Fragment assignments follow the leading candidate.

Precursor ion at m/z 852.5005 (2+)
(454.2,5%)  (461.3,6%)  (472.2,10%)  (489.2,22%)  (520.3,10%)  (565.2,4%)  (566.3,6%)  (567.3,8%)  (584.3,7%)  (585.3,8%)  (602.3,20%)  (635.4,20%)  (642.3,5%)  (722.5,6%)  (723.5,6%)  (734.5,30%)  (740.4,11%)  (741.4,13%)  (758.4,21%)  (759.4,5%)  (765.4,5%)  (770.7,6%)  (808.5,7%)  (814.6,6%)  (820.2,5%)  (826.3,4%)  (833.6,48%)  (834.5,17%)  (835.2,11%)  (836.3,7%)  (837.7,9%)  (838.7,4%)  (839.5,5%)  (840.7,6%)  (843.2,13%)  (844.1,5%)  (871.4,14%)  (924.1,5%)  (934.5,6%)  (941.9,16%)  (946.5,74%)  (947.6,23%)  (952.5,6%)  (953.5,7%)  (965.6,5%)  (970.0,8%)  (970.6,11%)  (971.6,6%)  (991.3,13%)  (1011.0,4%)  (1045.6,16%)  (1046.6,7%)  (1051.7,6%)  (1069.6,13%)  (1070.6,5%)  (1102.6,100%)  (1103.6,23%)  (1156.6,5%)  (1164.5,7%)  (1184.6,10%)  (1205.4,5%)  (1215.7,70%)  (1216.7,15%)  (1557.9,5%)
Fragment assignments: a5 461.3 | b5-NH3 472.2 | b5 489.2 | y4 520.3 | b6-H2O 584.3 | b6-NH3 585.3 | b6 602.3 | y5 635.4 | b7-NH3 642.3 | y6 734.5 | b8-H2O 740.4 | b8-NH3 741.4 | b8 758.4 | b8 isotope 759.4 | y14(2+) 765.4 | y7 833.6 | y7 isotope 834.5 | b9 871.4 | y8 946.5 | y8 isotope 947.6 | b10-H2O 952.5 | b10-NH3 953.5 | b10 970.6 | b10 isotope 971.6 | y9 1045.6 | y9 isotope 1046.6 | b11-H2O 1051.7 | b11 1069.6 | b11 isotope 1070.6 | y10 1102.6 | y10 isotope 1103.6 | a12 1156.6 | b12 1184.6 | y11 1215.7 | y11 isotope 1216.7 | b15 1557.9
Best candidate: SSSNIIGVLVVDFILK, probability 99%
Modifications: none; Theoretical neutral mass: 1702.9869 Da; Precursor mass error: -0.3 ppm; Share of listed intensity explained: 78%; Cleavages seen: 10 of 15; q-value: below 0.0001; Measured neutral mass: 1702.986 Da; Stretches of unproven order: S3-I5, F13-L15

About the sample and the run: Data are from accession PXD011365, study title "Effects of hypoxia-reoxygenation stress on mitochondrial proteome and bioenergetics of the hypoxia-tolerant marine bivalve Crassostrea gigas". The sample was prepared from Magallana gigas. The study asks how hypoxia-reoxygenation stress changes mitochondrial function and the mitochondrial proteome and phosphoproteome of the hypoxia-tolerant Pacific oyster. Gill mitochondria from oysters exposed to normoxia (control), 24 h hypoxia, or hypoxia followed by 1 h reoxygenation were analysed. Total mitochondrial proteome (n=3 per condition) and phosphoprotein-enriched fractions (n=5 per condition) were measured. Sample conditions: material: gill mitochondria; extract: phosphoprotein-enriched mitochondrial proteins. The protease used was trypsin. MS2 resolution: low (0.5 m/z tolerance).